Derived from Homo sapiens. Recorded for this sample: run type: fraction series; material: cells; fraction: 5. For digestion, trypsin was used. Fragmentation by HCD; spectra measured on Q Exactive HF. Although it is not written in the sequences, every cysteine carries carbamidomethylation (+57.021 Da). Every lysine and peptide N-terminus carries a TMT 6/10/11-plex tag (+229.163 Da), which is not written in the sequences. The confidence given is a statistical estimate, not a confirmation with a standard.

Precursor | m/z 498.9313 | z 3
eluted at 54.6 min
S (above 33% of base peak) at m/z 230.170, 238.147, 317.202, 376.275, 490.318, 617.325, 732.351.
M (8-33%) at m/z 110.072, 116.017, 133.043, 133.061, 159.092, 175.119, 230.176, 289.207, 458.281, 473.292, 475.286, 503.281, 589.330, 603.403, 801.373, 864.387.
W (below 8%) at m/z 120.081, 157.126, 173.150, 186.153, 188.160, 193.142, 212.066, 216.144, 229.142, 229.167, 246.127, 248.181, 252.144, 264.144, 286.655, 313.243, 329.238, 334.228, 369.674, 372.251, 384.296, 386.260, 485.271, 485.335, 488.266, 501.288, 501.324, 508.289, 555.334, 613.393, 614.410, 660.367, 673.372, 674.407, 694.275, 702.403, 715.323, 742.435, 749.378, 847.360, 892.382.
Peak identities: {"376.275": "y1 +K", "490.318": "y2 +N", "603.403": "y3 +L", "317.202": "b1 +S", "503.281": "b2 +W", "617.325": "b3 +N", "732.351": "b4 +D", "892.382": "b5 +C", "473.292": "y2-17", "485.271": "b2-18", "715.323": "b4-17", "289.207": "a1", "475.286": "a2", "589.330": "a3", "864.387": "a5", "133.043": "imm C(cam)", "159.092": "imm W", "230.170": "whole tag"}
Plausible peptides:
#1 SWNDCLNK (confidence 99%)
Modified residues: only the fixed ones | Chemical formula: C59[13C]8H105N15[15N]2O19S | Calculated mass: 1493.7702 Da | Precursor error: +1.2 ppm | Bond coverage: 7 of 7 | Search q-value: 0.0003 | Protein's organism: Homo sapiens | Order not fixed by the main ion series: none